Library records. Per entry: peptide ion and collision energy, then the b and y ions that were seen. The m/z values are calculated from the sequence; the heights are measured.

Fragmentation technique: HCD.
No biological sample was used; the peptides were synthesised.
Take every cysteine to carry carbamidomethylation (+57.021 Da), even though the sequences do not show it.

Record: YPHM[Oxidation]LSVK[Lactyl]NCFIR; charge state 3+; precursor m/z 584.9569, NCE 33
175.12 100 y1
218.14 1 y3²⁺
261.12 13 b2
273.11 4 b4²⁺
288.20 48 y2
298.15 2 y4²⁺
329.65 4 b5²⁺
373.17 21 b6²⁺
398.18 44 b3
435.27 84 y3
522.76 2 b8²⁺
545.22 27 b4
548.28 2 y8²⁺
579.78 3 b9²⁺
595.30 2 y4
658.30 27 b5
745.33 43 b6
844.40 43 b7
1044.52 11 b8
1158.56 4 b9

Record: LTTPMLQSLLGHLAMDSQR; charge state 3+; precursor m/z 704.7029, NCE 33
175.12 100 y1
215.14 10 b2
636.28 12 y5
707.31 17 y6
820.40 14 y7
957.46 10 y8
1014.48 21 y9
1127.56 18 y10
1327.68 11 y12

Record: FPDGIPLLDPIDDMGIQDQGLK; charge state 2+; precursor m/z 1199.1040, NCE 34
147.11 28 y1
417.18 61 b4
530.26 36 b5
560.30 17 y5
853.48 39 b8
858.47 40 y8
989.51 37 y9
1104.54 48 y10
1429.70 100 y13
1544.73 20 y14

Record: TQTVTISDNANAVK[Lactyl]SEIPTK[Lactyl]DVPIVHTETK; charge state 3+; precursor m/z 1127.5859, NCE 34
147.11 11 y1
230.11 100 b2
248.16 13 y2
331.16 30 b3
478.25 25 y4
615.31 52 y5
714.38 29 y6
768.92 12 y13²⁺
924.51 94 y8
1023.58 31 y9
1138.61 26 y10
1536.83 69 y13

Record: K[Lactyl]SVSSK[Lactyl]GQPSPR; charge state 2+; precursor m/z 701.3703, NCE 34
175.12 37 y1
272.17 7 y2
288.16 20 b2
359.20 4 y3
387.22 15 b3
456.26 40 y4
474.26 3 b4
584.32 6 y5
641.34 30 y6
841.45 14 y7
928.48 28 y8
1015.52 100 y9
1114.59 34 y10
1201.62 27 y11

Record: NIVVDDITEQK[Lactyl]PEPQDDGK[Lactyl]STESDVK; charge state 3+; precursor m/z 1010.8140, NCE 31
147.11 7 y1
228.13 43 b2
246.18 24 y2
327.20 47 b3
339.67 4 y6²⁺
361.21 2 y3
383.18 3 y7²⁺
426.27 6 b4
448.24 3 y4
577.28 3 y5
656.33 25 b6
664.34 2 b11²⁺
678.33 8 y6
739.34 100 y13²⁺
765.36 20 y7
769.41 9 b7
825.91 13 b14²⁺
852.38 44 y15²⁺
870.46 5 b8
952.44 12 y16²⁺
965.48 5 y8
999.50 12 b9
1016.47 2 y17²⁺
1022.50 6 y9
1127.56 4 b10
1137.53 7 y10
1227.58 3 b21²⁺
1245.57 4 y21²⁺
1252.55 7 y11
1327.67 1 b11
1380.61 2 y12
1477.67 19 y13
1553.77 1 b13
1703.76 15 y15
1893.91 3 b16

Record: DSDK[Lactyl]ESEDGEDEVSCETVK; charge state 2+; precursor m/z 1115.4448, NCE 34
147.11 67 y1
203.07 34 b2
704.75 38 b12²⁺
797.80 100 b14²⁺
1035.37 85 b9
1408.49 48 b12

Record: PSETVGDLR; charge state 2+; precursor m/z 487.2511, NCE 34
175.12 78 y1
185.09 28 b2
288.20 100 y2
314.13 8 b3
395.21 2 y7²⁺
403.23 2 y3
415.18 8 b4
460.25 16 y4
514.25 6 b5
559.32 15 y5
660.37 34 y6
686.30 4 b7
789.41 40 y7
799.38 4 b8
876.44 93 y8

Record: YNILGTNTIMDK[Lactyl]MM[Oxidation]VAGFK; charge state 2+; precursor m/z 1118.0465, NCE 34
147.11 6 y1
278.11 100 b2
294.18 3 y2
351.20 11 y3
391.20 21 b3
422.24 15 y4
521.31 6 y5
668.34 5 y6
799.38 4 y7
999.50 4 y8
1114.53 3 y9
1245.57 6 y10
1358.65 2 y11
1731.81 3 y15

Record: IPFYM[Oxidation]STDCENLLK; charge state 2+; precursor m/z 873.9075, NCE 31
147.11 100 y1
211.14 22 b2
260.20 44 y2
358.21 15 b3
373.28 40 y3
487.32 3 y4
521.28 3 b4
668.31 14 b5
768.84 2 y12²⁺
776.40 5 y6
891.42 10 y7
971.42 11 b8

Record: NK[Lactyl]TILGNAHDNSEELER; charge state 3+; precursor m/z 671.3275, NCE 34
175.12 33 y1
304.16 7 y2
315.17 100 b2
416.21 14 b3
417.25 14 y3
546.29 13 y4
564.75 37 y9²⁺
600.27 23 y10²⁺
657.29 11 y11²⁺
675.33 7 y5
685.80 62 y12²⁺
742.34 100 y13²⁺
762.36 12 y6
798.88 27 y14²⁺
849.41 43 y15²⁺
876.41 41 y7
949.47 3 y16²⁺
991.43 72 y8
1128.49 51 y9
1199.53 18 y10
1313.57 11 y11
1370.59 26 y12
1483.68 10 y13